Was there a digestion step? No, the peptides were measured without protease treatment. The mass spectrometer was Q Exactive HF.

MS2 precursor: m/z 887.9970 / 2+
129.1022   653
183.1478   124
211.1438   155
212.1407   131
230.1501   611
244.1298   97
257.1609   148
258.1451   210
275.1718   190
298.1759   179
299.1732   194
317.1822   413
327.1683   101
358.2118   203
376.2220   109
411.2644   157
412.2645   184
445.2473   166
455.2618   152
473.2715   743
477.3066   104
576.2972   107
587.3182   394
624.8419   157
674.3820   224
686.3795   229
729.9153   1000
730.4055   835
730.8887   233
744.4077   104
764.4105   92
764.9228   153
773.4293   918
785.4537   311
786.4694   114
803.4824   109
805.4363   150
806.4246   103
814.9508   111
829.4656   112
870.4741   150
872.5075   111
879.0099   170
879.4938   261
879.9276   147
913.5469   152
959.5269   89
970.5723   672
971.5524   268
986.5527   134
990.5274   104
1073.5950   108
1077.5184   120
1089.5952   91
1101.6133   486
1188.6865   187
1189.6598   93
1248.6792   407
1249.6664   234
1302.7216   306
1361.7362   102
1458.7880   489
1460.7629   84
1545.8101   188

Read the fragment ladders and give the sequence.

With m/z 887.9970 and charge 2+, the precursor has a neutral mass of 1773.979 Da.

The y-ion series, read from the C-terminus, with a start of 19.018 (water plus a proton):
y2 275.1718: +256.1540 = tentatively K + Q, order unknown
y3 376.2220: +101.0502 = T
y4 473.2715: +97.0495 = P
y5 587.3182: +114.0467 = N
y6 686.3795: +99.0613 = V
y7 785.4537: +99.0742 = V
y8 913.5469: +128.0932 = K
y9 970.5723: +57.0254 = G
y10 1101.6133: +131.0410 = M
y11 1248.6792: +147.0659 = F
Intact peptide (MH+) less the final y ion: 526.31 = an open gap

Take a proton (1.007) as the start and read the b series from the N-terminus:
b2 230.1501: +229.1428 = tentatively K + T, order unknown
b3 317.1822: +87.0321 = S
b ion 674.3820: +357.1998 = an open gap
b ion 805.4363: +131.0543 = M
b ion 1188.6865: +383.2502 = an open gap
b ion 1302.7216: +114.0351 = N

Between the cleavages of b 317.1822 and y 1248.6792, by the precursor mass: 210.13 = tentatively L/I + P, order unknown

Together the steps give (229.1428 Da)S(210.13 Da)FMGKVVNPT(256.1540 Da), with each open stretch written as its mass.

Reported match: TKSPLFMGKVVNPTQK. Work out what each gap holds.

The gap of 229.1428 is TK, calculated 229.143.
The gap of 210.13 is PL, calculated 210.137.
The gap of 256.1540 is QK, calculated 256.154.
Its calculated mass is 1773.981 Da, and the precursor gives 1773.979.

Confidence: very high, 99%
Peak assignments: y2 at 275.1718; y3 at 376.2220; y4 at 473.2715; y5 at 587.3182; y6 at 686.3795; y7 at 785.4537; y8 at 913.5469; y9 at 970.5723; y10 at 1101.6133; y11 at 1248.6792; y11^2 at 624.8419; y12 at 1361.7362; y13 at 1458.7880; y13^2 at 729.9153; y14 at 1545.8101; y14^2 at 773.4293; b2 at 230.1501; b3 at 317.1822; b6 at 674.3820; b7 at 805.4363; b9 at 990.5274; b10 at 1089.5952; b11 at 1188.6865; b12 at 1302.7216; b15^2 at 814.9508; y1-H2O at 129.1022; y2-H2O at 257.1609; y2-NH3 at 258.1451; y3-H2O at 358.2118; y4-H2O at 455.2618; y14-H2O^2 at 764.4105; y14-NH3^2 at 764.9228; b2-H2O at 212.1407; b3-H2O at 299.1732; b15-NH3^2 at 806.4246; p-H2O^2 at 879.0099; p-NH3^2 at 879.4938; int. PL-CO at 183.1478; int. PL at 211.1438; int. SPL at 298.1759; int. PTQ at 327.1683; int. SPLF at 445.2473; y13^2 13C at 730.4055; y7 13C at 786.4694; y11 13C at 1249.6664